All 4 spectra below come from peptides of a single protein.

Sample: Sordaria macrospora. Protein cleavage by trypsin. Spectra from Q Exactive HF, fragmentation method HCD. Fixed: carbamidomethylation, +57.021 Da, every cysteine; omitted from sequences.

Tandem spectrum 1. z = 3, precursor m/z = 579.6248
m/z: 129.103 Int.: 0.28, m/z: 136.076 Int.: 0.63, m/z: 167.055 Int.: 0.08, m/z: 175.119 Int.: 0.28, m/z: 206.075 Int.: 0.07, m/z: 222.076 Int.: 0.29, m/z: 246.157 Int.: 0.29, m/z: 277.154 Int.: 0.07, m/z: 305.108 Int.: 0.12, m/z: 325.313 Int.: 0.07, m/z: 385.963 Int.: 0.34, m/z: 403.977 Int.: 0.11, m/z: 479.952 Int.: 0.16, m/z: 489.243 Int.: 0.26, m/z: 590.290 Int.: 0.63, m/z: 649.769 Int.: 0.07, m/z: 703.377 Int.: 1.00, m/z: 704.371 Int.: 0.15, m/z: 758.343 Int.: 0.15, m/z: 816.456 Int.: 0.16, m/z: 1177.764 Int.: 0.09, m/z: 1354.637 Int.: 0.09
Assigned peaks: y1+ +R 175.119 | y2+ +A 246.157 | y4+ +NE 489.243 | y5+ +T 590.290 | y6+ +L 703.377 | y7+ +L 816.456 | b6+ 758.343 | internal YL 277.154 | immonium Y 136.076
Possible peptides:
1) DRDKENYLLTNEAR (99%)

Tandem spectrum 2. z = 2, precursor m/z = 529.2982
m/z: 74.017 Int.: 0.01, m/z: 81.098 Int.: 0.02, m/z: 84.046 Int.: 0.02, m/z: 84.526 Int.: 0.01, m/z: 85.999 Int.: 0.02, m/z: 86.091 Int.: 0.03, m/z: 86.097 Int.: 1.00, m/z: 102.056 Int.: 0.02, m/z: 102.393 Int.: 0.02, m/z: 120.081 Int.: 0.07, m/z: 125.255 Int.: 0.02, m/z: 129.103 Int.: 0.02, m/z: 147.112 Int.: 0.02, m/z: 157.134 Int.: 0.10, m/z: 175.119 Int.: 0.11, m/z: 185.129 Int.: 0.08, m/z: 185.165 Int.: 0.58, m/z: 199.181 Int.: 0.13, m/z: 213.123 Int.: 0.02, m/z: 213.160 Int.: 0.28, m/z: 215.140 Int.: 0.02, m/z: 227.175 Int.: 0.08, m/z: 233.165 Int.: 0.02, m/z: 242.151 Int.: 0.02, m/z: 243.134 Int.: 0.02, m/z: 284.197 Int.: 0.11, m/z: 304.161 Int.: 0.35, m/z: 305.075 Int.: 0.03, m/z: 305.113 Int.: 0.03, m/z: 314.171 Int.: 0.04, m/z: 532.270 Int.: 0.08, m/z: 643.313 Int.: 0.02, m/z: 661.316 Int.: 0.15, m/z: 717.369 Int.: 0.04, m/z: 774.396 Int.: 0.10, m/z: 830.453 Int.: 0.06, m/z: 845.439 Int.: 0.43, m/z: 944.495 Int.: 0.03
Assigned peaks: y1+ +R 175.119 | y2+ +E 304.161 | y4+ +ID 532.270 | y5+ +E 661.316 | y6+ +L 774.396 | y7+ +A 845.439 | y8+ +V 944.495 | b2+ +IV 213.160 | b3+ +A 284.197 | y5-H2O+ 643.313 | a2+ 185.165 | internal AL-CO 157.134 | internal AL 185.129 | internal LE-CO 215.140 | internal LE 243.134 | internal ALE 314.171 | immonium L/I 86.097 | immonium E 102.056
Possible peptides:
1) IVALEIDER (99%)

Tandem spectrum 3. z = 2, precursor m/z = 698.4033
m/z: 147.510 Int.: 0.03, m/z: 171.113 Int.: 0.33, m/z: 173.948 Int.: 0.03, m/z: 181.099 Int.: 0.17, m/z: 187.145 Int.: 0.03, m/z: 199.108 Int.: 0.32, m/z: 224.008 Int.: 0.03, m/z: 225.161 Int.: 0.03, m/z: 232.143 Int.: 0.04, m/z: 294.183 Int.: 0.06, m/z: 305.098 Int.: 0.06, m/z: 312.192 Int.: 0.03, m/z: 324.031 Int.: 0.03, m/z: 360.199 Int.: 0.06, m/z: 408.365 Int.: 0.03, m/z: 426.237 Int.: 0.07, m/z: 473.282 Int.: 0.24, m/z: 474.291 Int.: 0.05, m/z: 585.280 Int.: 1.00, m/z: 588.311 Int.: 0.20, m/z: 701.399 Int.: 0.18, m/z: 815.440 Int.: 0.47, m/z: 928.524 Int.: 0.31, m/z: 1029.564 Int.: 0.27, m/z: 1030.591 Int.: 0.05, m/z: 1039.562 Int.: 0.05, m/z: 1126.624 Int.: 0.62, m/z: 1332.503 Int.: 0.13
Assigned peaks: y2+ +GR 232.143 | y3+ +Q 360.199 | y4+ +L 473.282 | y5+ +D 588.311 | y6+ +L 701.399 | y7+ +N 815.440 | y8+ +I 928.524 | y9+ +T 1029.564 | y10+ +P 1126.624 | b2+ +LG 171.113 | internal PT-H2O 181.099 | internal PT 199.108 | internal PTI-H2O 294.183 | internal PTI 312.192 | internal PTIN 426.237
Possible peptides:
1) LGVPTINLDLQGR (99%)

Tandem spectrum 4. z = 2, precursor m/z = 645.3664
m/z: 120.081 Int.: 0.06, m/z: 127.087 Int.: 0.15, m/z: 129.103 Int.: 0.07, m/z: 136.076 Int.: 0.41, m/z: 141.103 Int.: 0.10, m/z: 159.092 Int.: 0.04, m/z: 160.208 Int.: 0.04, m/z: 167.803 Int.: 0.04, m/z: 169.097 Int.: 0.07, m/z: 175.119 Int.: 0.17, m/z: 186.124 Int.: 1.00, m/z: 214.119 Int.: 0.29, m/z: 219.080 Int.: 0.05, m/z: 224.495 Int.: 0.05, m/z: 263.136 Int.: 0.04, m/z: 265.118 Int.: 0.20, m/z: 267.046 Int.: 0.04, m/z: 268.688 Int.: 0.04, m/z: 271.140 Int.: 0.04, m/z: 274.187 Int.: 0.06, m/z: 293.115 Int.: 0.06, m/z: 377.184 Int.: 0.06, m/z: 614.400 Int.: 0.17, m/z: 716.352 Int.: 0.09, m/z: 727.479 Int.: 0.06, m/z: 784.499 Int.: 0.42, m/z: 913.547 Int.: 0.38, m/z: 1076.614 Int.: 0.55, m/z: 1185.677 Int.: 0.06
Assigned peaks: y1+ +R 175.119 | y2+ +V 274.187 | y5+ +NLI 614.400 | y6+ +I 727.479 | y7+ +G 784.499 | y8+ +E 913.547 | y9+ +Y 1076.614 | b2+ +NV 214.119 | b3+ +Y 377.184 | a2+ 186.124 | internal YE-CO 265.118 | internal YE 293.115 | immonium Y 136.076
Possible peptides:
1) NVYEGINLIVR (99%)

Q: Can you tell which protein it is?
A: Pre-mRNA-splicing factor (SMACR_02141, A0A8S8ZTB4).

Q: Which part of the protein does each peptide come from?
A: NVYEGINLIVR (644-654), IVALEIDER (867-875), DRDKENYLLTNEAR (1019-1032), LGVPTINLDLQGR (1125-1137).

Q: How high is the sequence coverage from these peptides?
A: That is 47 of 1434 residues, so 3%.